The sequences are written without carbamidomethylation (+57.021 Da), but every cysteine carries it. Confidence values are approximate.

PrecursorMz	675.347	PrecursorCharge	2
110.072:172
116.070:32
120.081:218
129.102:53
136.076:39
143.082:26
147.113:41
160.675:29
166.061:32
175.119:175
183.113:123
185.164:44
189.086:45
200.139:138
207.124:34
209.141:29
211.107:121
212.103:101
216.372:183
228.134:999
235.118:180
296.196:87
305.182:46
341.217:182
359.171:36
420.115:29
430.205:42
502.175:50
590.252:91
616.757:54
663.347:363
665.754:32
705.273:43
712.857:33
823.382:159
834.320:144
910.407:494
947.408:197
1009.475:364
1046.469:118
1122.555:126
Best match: INIVSCPNFASK
How sure: 99%
Mods: only the fixed ones | Monoisotopic mass: 1348.6809 Da | Source protein: Peptide synthetase (SMU_1345c, Q8DTJ2) | Residues: 239-250 | Observed mass: 1348.679 Da | Stretches of unproven order: I1-N2, P7-F9, A10-S11
Fragment assignments:
y1: 147.113
y3: 305.182
y6: 663.347
y7: 823.382
y8: 910.407
y9: 1009.475
y10: 1122.555
b2: 228.134
b3: 341.217
y1-H2O: 129.102
b2-NH3: 211.107
a2: 200.139
int PN: 212.103
int PNF: 359.171
Imm-F: 120.081

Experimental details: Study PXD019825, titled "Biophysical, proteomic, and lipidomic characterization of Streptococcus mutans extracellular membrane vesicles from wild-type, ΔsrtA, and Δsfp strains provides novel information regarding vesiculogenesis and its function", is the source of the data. Species of origin: Streptococcus mutans serotype C. Sample details: material: cytoplasmic membrane; medium: Terleckyj defined medium; genotype: srtA deletion. Cleaved with trypsin. Instrument of acquisition: Q Exactive HF.